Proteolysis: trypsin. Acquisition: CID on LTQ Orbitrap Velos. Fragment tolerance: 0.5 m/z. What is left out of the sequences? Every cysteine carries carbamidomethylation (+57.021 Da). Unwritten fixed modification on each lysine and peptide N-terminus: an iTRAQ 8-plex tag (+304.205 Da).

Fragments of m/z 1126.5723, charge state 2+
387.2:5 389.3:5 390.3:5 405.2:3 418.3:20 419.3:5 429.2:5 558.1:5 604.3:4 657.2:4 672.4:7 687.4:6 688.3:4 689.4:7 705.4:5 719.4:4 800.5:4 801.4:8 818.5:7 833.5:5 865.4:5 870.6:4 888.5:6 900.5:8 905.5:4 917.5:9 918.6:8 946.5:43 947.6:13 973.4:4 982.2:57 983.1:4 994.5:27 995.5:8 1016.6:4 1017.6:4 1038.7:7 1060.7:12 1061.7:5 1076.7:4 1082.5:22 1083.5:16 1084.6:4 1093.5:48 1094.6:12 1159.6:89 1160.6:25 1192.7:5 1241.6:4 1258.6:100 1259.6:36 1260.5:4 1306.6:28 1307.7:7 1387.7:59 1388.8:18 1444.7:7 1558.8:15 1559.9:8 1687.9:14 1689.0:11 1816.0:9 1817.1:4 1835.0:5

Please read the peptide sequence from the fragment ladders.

In neutral form, the 2+ precursor at m/z 1126.5723 has a mass of 2251.130 Da.

Series: y; read from: C-terminus; start: water plus a proton (19.018):
y(n) 865.4: +846.4 = a stretch that the mass alone does not identify
y(n) 994.5: +129.1 = E
y(n) 1093.5: +99.0 = V
y(n) 1192.7: +99.2 = V
y(n) 1306.6: +113.9 = N
y(n) 1835.0: +528.4 = a stretch that the mass alone does not identify
From the last y ion up to MH+: 417.1 = L/I with the terminal +304.21

b fragments, read from the N-terminus, starting with one proton (1.007):
b1 418.3: +417.3 = L/I with the terminal +304.21
b(n) 604.3: +186.0 = a mass that would fit W, or A + D, or E + G, or S + V
b(n) 719.4: +115.1 = D
b(n) 833.5: +114.1 = N
b(n) 946.5: +113.0 = L/I
b(n) 1060.7: +114.2 = N
b(n) 1159.6: +98.9 = V
b(n) 1258.6: +99.0 = V
b(n) 1387.7: +129.1 = E
b(n) 1444.7: +57.0 = G
b(n) 1558.8: +114.1 = N
b(n) 1687.9: +129.1 = E
b(n) 1816.0: +128.1 = Q
MH+ less water exceeds the last b ion by 418.1, corresponding to a stretch that the mass alone does not identify

Sequence with mass gaps: L[186.0 Da]DNLNVVEGNEQ[418.1 Da]. L stands for leucine or isoleucine, which have the same mass.

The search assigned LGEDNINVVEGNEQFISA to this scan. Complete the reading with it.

186.0: GE, 186.064 by calculation
418.1: FISA, 418.222 by calculation
The whole peptide comes to 2251.128 Da, against 2251.130 measured.

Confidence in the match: firm
Fragment assignments: 865.4 is y8, 994.5 is y9, 1093.5 is y10, 1192.7 is y11, 1306.6 is y12, 1835.0 is y17, 418.3 is b1, 604.3 is b3, 719.4 is b4, 833.5 is b5, 946.5 is b6, 1060.7 is b7, 1159.6 is b8, 1258.6 is b9, 1387.7 is b10, 1444.7 is b11, 1558.8 is b12, 1687.9 is b13, 1816.0 is b14, 1241.6 is b9-NH3, 947.6 is b6 M+1, 995.5 is y9 M+1, 1061.7 is b7 M+1, 1094.6 is y10 M+1, 1160.6 is b8 M+1, 1259.6 is b9 M+1, 1307.7 is y12 M+1, 1388.8 is b10 M+1, 1559.9 is b12 M+1, 1689.0 is b13 M+1, 1817.1 is b14 M+1